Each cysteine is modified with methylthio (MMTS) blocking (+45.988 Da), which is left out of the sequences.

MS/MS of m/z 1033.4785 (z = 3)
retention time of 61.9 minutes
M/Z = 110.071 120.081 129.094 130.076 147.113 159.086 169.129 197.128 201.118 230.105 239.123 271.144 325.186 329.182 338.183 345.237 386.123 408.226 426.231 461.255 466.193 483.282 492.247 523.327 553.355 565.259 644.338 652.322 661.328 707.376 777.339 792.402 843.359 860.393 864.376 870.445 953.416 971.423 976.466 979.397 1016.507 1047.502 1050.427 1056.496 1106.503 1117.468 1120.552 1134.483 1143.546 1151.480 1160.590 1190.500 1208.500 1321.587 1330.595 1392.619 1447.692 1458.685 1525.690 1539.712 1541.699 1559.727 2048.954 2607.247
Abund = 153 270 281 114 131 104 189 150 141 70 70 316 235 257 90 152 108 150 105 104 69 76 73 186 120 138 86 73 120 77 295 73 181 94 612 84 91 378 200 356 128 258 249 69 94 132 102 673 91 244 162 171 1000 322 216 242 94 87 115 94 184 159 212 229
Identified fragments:
ion	m/z
y4	466.193
y5 +V	565.259
y7 +PD	777.339
y8 +S	864.376
y9 +D	979.397
y10 +A	1050.427
y11 +T	1151.480
y12 +G	1208.500
y13 +I	1321.587
y14 +A	1392.619
y15 +F	1539.712
b3 +LSH	338.183
b7	843.359
b8 +Q	971.423
b9 +Y	1134.483
b11 +PV	1330.595
b12 +Q	1458.685
b13 +T	1559.727
b18	2048.954
y12-H2O	1190.500
b8-H2O	953.416
b9-NH3	1117.468
b13-H2O	1541.699
internal PV	197.128
internal PVQ	325.186
internal VQT	329.182
internal PVQTFA	644.338
immonium H	110.071
immonium F	120.081
Suggested sequence: LSHEDNFQYPVQTFAIGTADSPDVCAAR (prob. 0.99)
Mods: only the fixed ones; Chemical formula: C134H200N36O45S2; Calculated monoisotopic mass: 3097.3910 Da; Precursor mass error: +7.3 ppm; Explained intensity: 62%; Bonds covered: 17 of 27; Observed mass: 3097.414 Da

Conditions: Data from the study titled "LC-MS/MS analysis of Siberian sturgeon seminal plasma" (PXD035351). The sample was taken from Acipenser baerii. Seminal plasma by double centrifugation, 3 kDa concentration; TCEP reduction, MMTS alkylation, trypsin digestion, HLB desalting; Evosep One with C18 column, Orbitrap Exploris 480 DDA HCD, four MS1 ranges (350-600, 600-800, 800-1400, 350-1400 m/z). Conditions of this sample: material: seminal plasma; treatment: LH-RH injection. Digestion protease: trypsin. The instrument used was Orbitrap Exploris 480.